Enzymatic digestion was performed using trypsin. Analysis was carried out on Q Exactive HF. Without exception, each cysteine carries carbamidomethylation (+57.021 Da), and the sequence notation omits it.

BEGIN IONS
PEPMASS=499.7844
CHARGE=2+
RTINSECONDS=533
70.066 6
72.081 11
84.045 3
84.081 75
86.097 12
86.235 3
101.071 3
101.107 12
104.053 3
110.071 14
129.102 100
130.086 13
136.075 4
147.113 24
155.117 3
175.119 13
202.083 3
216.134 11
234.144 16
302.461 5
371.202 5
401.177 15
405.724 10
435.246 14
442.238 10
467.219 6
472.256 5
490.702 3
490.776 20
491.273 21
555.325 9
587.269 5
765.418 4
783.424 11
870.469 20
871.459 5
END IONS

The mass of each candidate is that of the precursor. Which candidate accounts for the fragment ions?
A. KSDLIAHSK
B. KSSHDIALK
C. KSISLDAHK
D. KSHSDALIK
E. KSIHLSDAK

A.

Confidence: very high
Interpreted peaks: 84.081 Imm-K-NH3 | 86.097 Imm-L/I | 101.107 a1+ | 110.071 Imm-H | 129.102 y1-H2O+ | 130.086 y1-NH3+ | 147.113 y1+ | 216.134 b2+ | 234.144 y2+ | 371.202 y3+ | 442.238 y4+ | 490.776 parent-H2O++ | 491.273 parent-NH3++ | 555.325 y5+ | 765.418 b7+ | 783.424 y7+ | 870.469 y8+